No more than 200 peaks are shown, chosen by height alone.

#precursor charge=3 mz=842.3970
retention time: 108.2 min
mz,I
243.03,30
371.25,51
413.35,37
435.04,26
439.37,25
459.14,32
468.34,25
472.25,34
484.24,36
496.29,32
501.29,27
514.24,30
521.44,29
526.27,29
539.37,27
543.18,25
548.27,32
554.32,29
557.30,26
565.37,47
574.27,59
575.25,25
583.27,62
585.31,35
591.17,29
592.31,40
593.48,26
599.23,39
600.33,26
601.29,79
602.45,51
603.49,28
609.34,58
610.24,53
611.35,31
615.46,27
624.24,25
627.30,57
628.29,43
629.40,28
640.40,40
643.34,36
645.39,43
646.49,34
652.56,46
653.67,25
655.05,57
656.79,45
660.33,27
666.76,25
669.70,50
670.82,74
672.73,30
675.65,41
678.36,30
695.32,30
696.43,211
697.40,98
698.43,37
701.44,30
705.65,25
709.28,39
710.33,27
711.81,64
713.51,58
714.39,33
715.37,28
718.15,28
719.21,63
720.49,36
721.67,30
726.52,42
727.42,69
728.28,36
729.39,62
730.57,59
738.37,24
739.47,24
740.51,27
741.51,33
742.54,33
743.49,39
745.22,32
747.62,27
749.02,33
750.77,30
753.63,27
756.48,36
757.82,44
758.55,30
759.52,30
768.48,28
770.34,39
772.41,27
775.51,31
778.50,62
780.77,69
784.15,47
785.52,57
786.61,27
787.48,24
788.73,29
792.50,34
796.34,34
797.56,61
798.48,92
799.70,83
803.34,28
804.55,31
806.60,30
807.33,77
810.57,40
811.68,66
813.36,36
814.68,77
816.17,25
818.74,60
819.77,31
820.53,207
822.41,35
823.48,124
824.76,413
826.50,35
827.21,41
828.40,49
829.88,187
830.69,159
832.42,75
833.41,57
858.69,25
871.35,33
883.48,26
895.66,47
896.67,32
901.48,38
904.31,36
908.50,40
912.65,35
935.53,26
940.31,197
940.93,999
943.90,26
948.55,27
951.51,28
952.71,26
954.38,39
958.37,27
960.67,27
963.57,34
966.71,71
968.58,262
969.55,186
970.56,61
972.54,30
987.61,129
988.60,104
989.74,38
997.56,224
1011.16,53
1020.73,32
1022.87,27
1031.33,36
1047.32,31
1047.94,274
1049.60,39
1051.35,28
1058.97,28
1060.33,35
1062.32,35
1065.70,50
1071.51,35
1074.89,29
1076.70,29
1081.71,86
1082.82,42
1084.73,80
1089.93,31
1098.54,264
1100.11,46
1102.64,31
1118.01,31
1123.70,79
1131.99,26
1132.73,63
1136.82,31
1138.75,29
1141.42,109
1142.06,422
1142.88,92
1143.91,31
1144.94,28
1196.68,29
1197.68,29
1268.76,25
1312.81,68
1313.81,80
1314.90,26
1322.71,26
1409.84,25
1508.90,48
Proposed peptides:
1. NQSTTIPGLYAAGEADYAFHGAN[Deamidated]R, 0.80
Observed mass: 2524.169 Da
Ion assignments:
| m/z | ion |
|---|---|
| 940.93 | y18 2+ |
| 1142.06 | y22 2+ |
| 1047.94 | y20 2+ |
| 1098.54 | y21 2+ |
| 997.56 | y19 2+ |
| 798.48 | y15-H2O 2+ or y23-H2O 3+ |
| 645.39 | b6 |
| 243.03 | b2 |

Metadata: The sample was taken from Myxococcus xanthus DK 1622. Experimental condition: strain: DK1622; material: colony cells from interaction zone; medium: CTT agar (1.5%); pairing: wild type with wild type (non-boundary); genotype: wild type. Digestion protease: trypsin. Acquisition: CID on LTQ Orbitrap Velos. Fragment masses are of low resolution, good to about 0.5 m/z.